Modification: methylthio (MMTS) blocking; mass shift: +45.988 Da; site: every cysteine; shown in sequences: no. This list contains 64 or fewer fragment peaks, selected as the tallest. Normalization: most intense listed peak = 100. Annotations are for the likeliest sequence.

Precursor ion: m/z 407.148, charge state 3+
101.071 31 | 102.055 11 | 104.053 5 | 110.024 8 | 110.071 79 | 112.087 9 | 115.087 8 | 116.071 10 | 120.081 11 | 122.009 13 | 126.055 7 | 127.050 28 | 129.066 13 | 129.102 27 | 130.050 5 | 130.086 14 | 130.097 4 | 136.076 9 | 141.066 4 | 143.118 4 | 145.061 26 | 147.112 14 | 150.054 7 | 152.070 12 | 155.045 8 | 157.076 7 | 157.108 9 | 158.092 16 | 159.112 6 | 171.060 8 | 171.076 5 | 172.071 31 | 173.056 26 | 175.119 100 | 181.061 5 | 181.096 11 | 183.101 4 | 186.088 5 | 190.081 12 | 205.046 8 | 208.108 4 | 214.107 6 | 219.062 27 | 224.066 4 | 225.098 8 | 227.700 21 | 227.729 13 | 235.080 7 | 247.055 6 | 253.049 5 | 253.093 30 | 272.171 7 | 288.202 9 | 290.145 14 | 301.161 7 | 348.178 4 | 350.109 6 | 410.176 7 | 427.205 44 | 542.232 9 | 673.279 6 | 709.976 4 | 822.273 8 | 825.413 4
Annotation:
- 175.12: y1 +R
- 290.15: y2 +D
- 427.21: y3 +H
- 214.11: y3++
- 542.23: y4 +D
- 673.28: y5 +M
- 822.27: y6 +C
- 173.06: b2 +DG
- 157.11: y1-H2O
- 158.09: y1-NH3
- 410.18: y3-NH3
- 155.05: b2-H2O
- 145.06: a2
- 186.09: int(GQ)
- 219.06: int(PC-CO)
- 225.10: int(DH-CO)
- 247.06: int(PC)
- 253.09: int(DH)
- 101.07: immonium Q
- 104.05: immonium M
- 110.07: immonium H
- 112.09: immonium R-NH3
Top candidate: DGQPCMDHDR
Assignment confidence: confident
Mods: only the fixed ones; Monoisotopic mass: 1218.4216 Da; Matched intensity: 54%; Protein match: Leucine--tRNA ligase, cytoplasmic (LARS1, Q9P2J5); Residues whose order the peaks leave open: D1-G2, Q3-P4

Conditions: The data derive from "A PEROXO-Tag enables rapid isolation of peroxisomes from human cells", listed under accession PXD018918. Species: Homo sapiens. Experimental condition: strain: HEK293T; material: whole-cell lysate; extract: none (whole-cell digest); pool: Control-PEROXO and HA-PEROXO cells combined, high pH fractionated. Proteolysis was carried out with trypsin. Instrument for these spectra: Q Exactive HF-X.